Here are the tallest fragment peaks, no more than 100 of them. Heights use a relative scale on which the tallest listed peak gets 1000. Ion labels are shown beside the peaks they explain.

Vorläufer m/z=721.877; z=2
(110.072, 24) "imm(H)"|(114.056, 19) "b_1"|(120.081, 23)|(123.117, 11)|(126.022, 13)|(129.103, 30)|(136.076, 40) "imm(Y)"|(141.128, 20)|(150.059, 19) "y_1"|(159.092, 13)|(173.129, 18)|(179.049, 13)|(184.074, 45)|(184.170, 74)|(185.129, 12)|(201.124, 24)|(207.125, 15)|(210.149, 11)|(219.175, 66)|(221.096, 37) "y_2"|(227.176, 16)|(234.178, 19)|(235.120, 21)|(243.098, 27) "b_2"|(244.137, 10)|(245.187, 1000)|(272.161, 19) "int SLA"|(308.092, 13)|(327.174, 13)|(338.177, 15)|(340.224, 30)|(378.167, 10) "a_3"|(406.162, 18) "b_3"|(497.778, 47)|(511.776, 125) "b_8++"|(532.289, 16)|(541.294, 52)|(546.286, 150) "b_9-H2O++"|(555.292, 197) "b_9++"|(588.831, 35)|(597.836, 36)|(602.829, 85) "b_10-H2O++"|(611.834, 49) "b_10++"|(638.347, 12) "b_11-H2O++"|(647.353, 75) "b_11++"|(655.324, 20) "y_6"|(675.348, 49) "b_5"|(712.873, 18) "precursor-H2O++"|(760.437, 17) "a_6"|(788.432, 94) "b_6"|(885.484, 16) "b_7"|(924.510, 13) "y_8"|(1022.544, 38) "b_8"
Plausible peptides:
1. (ac)-AEYLRLPHSLAM [0.99]
Elemental formula: C65H103N17O18S
Calculated mass: 1441.7388 Da
Bonds covered: 11 of 11
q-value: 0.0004
Protein match: Peroxisomal bifunctional enzyme (Ehhadh, Q9DBM2)
Residues: 2-13
Taxon: Mus musculus
Observed mass: 1441.739 Da

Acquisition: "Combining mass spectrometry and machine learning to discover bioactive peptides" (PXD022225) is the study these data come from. organism=Mus musculus. Peptidome map of seven metabolically active mouse tissues (liver, muscle, ileum, brain, pancreas, epididymal and subcutaneous fat) from four diabetes-research mouse groups: leptin receptor-deficient db/db versus db/+ on C57BL/KS, and C57BL/6J on low-fat versus high-fat diet, with 12 animals per group. The data were used to train a machine learning model that ranks candidate bioactive peptides, some of which were then tested for function. Prep note: protease digestion skipped. Fragmentation | HCD.